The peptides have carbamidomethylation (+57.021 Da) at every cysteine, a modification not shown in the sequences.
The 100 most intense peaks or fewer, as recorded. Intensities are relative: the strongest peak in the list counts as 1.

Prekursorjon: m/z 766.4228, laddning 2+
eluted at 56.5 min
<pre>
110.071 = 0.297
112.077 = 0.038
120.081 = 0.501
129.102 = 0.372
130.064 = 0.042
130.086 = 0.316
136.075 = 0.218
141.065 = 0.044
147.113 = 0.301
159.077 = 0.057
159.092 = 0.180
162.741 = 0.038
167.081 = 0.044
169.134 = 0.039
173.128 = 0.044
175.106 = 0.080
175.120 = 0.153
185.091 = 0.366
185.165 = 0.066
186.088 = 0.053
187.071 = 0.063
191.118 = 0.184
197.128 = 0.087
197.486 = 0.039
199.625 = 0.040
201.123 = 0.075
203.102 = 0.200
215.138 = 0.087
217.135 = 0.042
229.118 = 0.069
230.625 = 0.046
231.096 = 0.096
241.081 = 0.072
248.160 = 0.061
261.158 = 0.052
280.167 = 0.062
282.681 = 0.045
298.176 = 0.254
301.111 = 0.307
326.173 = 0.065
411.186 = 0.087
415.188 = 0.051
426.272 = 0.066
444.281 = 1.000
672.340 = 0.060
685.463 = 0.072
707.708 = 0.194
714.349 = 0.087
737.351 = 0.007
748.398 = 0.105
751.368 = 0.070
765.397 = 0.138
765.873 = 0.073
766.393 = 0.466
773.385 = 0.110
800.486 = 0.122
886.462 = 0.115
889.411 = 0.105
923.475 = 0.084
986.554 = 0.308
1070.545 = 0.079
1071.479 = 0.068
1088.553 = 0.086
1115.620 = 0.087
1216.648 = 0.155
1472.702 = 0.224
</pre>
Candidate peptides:
#1 TTLTEWDKIPSIK, probability 99%
Mods: none
Chemical formula: C70H114N16O22
Theoretical neutral mass: 1530.8294 Da
Precursor error: +1.1 ppm
Bonds covered: 8 of 12
Protein: Alpha-tocopherol transfer protein isoform X1 (408361, A0A7M7GTT6)
Protein positions: 41-53
Species: Apis mellifera
Ion assignments: 147.113 [y1], 444.281 [y4], 685.463 [y6], 800.486 [y7], 986.554 [y8], 1115.620 [y9], 1216.648 [y10], 203.102 [b2], 1088.553 [b9], 129.102 [y1-18], 130.086 [y1-17], 426.272 [y4-18], 185.091 [b2-18], 298.176 [b3-18], 714.349 [b6-18], 1070.545 [b9-18], 175.106 [a2], 173.128 [internal-SI-28], 197.128 [internal-TL-18], 201.123 [internal-SI], 215.138 [internal-TL], 231.096 [internal-TE], 159.092 [W immonium]

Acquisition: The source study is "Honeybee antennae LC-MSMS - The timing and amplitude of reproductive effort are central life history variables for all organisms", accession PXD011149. Organism(s): Apis mellifera. Protein digestion was performed with trypsin. Analysis was carried out on Q Exactive.